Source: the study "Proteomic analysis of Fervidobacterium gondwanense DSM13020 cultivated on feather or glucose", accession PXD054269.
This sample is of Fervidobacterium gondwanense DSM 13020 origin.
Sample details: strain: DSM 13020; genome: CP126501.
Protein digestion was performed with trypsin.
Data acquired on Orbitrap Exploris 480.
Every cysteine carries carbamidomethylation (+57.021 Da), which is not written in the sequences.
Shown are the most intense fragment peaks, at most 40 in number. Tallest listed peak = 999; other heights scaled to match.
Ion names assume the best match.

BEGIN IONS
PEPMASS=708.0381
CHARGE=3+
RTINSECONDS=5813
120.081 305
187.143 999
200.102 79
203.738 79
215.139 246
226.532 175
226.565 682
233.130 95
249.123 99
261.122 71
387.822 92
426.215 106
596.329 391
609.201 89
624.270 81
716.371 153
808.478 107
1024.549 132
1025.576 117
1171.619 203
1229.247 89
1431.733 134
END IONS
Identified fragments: y3 (426.215) | y5 (596.329) | y7 (808.478) | y9 (1024.549) | y10 (1171.619) | y12 (1431.733) | y12(2+) (716.371) | b2 (215.139) | a2 (187.143) | internal PY-28 (233.130) | internal FT (249.123) | internal PY (261.122) | Imm-F (120.081)
Ranking: {"TLFTIDPYFSEVIGINHR": "strong"}
Precursor error: +1.4 ppm
Share of listed intensity explained: 67%
Bonds covered: 7 of 17